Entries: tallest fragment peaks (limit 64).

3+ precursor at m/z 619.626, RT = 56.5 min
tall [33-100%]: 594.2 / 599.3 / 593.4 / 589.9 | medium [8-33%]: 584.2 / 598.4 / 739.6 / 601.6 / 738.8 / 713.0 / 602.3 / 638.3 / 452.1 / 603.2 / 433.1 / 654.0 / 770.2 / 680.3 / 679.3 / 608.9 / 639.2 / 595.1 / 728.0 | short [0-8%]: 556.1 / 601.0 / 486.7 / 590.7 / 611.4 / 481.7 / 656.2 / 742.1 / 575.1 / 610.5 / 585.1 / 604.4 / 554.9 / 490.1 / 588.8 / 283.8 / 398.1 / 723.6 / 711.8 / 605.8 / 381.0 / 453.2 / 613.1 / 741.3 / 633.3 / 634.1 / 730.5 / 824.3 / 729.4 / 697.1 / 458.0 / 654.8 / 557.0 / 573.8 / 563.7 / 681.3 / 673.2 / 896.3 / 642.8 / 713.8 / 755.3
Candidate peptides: no confident match

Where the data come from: The proteins were cleaved with trypsin. Fragment ions were generated by CID. Fragment masses are of low resolution, good to about 0.5 m/z.